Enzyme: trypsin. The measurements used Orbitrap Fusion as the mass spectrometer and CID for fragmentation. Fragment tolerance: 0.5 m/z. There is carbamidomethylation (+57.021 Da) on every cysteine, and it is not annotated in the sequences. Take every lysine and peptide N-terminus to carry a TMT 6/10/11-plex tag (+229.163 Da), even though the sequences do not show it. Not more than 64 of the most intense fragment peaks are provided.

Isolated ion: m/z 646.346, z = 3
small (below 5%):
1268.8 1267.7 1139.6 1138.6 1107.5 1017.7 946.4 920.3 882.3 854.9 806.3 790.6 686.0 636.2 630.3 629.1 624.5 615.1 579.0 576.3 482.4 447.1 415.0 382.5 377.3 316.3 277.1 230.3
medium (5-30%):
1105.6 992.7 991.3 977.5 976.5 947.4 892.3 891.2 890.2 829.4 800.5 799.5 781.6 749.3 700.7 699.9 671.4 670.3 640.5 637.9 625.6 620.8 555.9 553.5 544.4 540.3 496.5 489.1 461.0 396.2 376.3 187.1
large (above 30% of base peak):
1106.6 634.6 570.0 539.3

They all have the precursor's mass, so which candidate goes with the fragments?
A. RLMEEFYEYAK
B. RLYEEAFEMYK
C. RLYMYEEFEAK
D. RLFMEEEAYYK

Choose B, RLYEEAFEMYK.

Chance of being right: 99%
Explained peaks: 376.3 y1, 377.3 y1 13C, 461.0 b5++, 482.4 b2-NH3, 496.5 b6++, 539.3 y2, 540.3 y2 13C, 570.0 b7++, 625.6 b8-H2O++, 634.6 b8++ or a3, 640.5 precursor-H2O+++, 670.3 y3, 671.4 y3 13C, 699.9 b9++, 781.6 b10++, 799.5 y4, 800.5 y4 13C, 946.4 y5, 1017.7 y6, 1138.6 b7, 1139.6 b7 13C, 1267.7 b8, 1268.8 b8 13C